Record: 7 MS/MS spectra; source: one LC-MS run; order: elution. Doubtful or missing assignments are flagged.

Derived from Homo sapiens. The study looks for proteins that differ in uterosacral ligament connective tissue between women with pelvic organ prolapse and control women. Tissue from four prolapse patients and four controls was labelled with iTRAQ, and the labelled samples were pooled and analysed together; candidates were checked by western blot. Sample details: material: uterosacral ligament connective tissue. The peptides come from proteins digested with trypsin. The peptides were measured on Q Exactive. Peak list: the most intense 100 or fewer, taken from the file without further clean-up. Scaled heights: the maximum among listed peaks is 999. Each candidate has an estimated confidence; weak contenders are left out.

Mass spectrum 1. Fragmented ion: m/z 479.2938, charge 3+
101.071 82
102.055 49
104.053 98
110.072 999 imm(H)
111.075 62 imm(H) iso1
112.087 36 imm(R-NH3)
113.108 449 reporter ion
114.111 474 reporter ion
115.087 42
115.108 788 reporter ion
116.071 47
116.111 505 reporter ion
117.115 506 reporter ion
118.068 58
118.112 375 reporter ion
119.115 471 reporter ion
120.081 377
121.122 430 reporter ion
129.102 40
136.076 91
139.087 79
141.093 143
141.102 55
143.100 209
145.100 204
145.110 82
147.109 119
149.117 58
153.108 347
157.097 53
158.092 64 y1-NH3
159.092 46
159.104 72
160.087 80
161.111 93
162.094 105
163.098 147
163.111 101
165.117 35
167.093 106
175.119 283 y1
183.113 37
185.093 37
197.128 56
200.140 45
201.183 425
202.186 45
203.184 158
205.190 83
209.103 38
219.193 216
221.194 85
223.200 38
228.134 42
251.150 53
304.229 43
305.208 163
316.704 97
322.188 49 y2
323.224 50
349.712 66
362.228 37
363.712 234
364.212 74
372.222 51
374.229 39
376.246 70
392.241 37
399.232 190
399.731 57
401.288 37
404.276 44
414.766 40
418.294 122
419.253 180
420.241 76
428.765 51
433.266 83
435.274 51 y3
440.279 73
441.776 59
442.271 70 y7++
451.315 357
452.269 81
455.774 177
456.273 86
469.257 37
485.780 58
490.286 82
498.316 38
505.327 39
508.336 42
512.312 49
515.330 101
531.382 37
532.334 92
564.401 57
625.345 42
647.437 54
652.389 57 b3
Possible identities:
#1 [iTRAQ8plex]-FTVVLHIFR	0.40
#2 another sequence or form	0.60

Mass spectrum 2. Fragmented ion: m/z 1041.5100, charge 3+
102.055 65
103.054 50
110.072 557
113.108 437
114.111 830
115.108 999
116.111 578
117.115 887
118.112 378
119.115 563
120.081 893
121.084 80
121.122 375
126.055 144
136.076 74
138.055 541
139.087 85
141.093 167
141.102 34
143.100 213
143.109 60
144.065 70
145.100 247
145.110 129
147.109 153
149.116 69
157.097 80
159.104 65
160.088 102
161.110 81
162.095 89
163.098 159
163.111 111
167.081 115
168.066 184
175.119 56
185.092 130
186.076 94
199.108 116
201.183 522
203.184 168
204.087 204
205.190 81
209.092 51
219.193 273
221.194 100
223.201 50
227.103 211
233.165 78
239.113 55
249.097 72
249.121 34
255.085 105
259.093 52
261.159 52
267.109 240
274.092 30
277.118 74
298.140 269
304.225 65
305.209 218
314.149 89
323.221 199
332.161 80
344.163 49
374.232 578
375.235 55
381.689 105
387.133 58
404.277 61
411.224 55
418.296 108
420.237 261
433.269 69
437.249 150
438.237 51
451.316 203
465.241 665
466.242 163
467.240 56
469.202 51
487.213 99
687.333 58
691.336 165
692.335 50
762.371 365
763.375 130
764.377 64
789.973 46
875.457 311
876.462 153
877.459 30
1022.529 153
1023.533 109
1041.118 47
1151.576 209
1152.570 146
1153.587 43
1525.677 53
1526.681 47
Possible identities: none found

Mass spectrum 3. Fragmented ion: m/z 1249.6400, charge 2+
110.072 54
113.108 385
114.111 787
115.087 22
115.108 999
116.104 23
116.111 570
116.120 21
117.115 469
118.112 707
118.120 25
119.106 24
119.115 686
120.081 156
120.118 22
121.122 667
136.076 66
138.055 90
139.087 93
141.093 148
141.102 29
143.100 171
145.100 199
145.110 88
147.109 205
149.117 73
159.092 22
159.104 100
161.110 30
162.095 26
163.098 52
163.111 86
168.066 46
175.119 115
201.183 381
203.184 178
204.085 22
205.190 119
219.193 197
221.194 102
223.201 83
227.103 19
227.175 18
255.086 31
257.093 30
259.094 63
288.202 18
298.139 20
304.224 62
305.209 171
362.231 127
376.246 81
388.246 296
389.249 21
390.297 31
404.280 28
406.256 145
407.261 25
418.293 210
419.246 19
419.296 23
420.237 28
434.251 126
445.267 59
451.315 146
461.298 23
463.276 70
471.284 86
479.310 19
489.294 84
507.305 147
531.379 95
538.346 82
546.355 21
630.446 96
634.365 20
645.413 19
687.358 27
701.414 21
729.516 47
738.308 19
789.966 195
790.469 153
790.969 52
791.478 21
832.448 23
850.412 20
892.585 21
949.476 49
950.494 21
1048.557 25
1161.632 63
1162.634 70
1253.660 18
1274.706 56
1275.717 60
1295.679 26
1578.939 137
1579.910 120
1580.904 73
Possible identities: no confident match

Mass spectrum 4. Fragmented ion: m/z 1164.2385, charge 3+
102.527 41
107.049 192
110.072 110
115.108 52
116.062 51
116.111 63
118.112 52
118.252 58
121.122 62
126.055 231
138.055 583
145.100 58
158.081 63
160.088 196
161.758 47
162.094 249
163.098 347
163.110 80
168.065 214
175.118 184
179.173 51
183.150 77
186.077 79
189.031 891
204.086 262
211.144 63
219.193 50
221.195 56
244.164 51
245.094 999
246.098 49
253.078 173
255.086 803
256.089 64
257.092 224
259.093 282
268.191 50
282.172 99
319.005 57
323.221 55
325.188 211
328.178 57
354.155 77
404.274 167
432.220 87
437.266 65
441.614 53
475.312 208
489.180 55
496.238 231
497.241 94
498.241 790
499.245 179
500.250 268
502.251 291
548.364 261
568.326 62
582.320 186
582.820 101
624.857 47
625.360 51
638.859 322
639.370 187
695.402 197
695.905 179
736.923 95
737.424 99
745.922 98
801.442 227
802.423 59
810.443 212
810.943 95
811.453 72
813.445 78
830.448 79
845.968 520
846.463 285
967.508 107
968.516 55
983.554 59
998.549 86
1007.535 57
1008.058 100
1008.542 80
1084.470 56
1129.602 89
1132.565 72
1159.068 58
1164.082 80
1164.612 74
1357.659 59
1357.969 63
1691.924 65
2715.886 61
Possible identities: unknown

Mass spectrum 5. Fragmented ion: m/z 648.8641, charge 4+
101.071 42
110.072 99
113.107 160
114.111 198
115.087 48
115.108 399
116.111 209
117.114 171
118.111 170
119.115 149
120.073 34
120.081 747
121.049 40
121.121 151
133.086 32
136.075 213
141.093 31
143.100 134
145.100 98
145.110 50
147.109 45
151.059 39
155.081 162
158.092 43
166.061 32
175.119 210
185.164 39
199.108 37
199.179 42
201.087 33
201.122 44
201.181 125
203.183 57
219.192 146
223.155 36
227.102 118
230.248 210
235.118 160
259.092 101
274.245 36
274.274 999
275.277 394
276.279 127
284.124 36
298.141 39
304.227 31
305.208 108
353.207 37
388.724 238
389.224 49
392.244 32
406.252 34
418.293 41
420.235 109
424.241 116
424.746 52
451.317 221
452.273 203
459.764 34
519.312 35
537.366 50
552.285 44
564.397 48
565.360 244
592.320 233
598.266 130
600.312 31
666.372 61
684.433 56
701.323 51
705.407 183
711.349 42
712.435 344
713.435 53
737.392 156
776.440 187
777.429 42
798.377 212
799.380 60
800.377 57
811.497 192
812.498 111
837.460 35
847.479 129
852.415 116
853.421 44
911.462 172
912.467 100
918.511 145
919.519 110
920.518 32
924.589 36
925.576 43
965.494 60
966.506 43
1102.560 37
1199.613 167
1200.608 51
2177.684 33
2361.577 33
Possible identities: not identified
Some peaks fit a peptide that may have been co-isolated: [iTRAQ8plex]-SAELAAALLSIYMER (3+, m/z 648.03): 175.119 [y1] | 598.266 [y4] | 705.407 [b4] | 711.349 [y5] | 798.377 [y6] | 847.479 [b6] | 911.462 [y7]

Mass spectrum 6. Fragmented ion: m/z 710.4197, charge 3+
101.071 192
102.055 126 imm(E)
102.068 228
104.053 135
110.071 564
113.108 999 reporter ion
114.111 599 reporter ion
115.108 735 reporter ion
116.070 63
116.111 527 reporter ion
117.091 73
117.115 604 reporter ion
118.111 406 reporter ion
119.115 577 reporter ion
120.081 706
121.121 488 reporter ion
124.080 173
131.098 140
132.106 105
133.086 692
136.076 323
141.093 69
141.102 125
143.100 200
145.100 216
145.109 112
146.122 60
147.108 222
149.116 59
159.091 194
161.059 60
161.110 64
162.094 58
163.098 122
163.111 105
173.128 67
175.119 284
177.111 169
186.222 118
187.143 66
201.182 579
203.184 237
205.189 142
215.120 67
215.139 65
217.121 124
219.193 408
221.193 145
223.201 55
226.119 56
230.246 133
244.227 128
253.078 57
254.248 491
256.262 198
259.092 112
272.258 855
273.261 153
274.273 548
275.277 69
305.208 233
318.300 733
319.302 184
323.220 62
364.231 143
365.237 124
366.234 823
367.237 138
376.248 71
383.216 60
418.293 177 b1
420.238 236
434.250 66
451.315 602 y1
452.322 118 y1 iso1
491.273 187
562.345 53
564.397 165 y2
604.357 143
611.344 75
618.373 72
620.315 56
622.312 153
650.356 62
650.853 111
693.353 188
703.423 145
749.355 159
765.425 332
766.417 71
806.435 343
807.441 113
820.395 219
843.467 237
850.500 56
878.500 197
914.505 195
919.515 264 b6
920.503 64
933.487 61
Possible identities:
#1 [iTRAQ8plex]-LDSEGIFLLLC[Carbamidomethyl]LK[iTRAQ8plex]	0.25
#2 another sequence or form	0.75

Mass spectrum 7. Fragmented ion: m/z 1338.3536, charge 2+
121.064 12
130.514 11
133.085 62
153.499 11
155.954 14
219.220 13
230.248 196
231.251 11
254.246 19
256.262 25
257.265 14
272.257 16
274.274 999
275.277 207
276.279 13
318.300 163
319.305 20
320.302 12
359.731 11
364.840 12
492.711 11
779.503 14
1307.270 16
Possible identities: none found